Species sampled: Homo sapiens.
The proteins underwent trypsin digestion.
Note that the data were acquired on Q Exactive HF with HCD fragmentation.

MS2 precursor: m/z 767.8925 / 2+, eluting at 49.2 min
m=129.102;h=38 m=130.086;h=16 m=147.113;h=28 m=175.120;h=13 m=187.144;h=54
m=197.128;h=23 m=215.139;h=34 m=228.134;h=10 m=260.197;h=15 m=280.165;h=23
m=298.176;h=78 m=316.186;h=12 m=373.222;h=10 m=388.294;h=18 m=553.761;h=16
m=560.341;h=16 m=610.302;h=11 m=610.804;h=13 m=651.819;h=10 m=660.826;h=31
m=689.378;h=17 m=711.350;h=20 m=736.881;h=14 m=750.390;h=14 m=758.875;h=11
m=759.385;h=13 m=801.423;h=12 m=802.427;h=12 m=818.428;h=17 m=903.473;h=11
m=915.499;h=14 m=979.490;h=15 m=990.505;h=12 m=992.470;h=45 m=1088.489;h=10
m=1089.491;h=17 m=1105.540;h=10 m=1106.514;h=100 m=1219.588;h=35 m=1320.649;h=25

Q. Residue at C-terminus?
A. Lysine (K).

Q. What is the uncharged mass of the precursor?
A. Evaluating 2 × (m/z − 1.00728) gives 1533.770 Da.

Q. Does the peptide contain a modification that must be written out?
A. Yes, specifically propionamide on C6.

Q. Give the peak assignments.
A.
  147.113 y(1)
  260.197 y(2)
  388.294 y(3)
  560.341 y(5)
  689.378 y(6)
  818.428 y(7)
  992.470 y(8)
  1106.514 y(9)
  553.761 y(9)^2+
  1219.588 y(10)
  610.302 y(10)^2+
  1320.649 y(11)
  660.826 y(11)^2+
  711.350 y(12)^2+
  215.139 b(2)
  316.186 b(3)
  129.102 y(1)-H2O
  130.086 y(1)-NH3
  1089.491 y(9)-NH3
  651.819 y(11)-H2O^2+
  197.128 b(2)-H2O
  298.176 b(3)-H2O
  187.144 a(2)
  759.385 parent-NH3^2+
  228.134 int IN
  610.804 y(10)^2+ isotope

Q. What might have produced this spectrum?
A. LTTINC(+71.04)EEGDKLK [confident, 99%]